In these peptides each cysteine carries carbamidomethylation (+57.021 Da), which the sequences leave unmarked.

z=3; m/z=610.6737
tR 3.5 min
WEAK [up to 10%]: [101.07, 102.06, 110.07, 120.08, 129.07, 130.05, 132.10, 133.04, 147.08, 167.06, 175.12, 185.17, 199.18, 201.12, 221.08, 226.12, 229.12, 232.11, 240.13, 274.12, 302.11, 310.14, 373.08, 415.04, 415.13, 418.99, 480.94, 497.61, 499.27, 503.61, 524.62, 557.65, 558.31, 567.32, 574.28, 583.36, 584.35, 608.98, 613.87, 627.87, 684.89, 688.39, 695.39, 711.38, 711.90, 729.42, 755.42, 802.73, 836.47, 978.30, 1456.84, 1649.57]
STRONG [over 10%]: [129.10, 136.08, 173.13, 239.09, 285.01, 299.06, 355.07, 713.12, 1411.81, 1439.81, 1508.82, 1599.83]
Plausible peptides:
1. SRRAEEKIKGVGGACVL (probable)
Modified residues: only the fixed ones; Elemental formula: C76H136N26O24S; Theoretical neutral mass: 1828.9942 Da; Matched intensity: 19%; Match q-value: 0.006; Taxon: Mus musculus; Measured neutral mass: 1828.999 Da; Stretches of unproven order: S1-V11
Peak annotations:
132.10  y1
627.87  b11++
684.89  b13++
1439.81  b14
1599.83  b15
711.90  b14-NH3++
1411.81  a14
102.06  imm(E)
133.04  imm(C(cam))

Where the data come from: The sample is from Mus musculus. Experimental condition: extract: 80% acetonitrile supernatant, HLB solid phase extraction, reduced and alkylated peptides. Was there a digestion step? No, the peptides were measured without protease treatment. Tandem mass spectra were obtained on Q Exactive.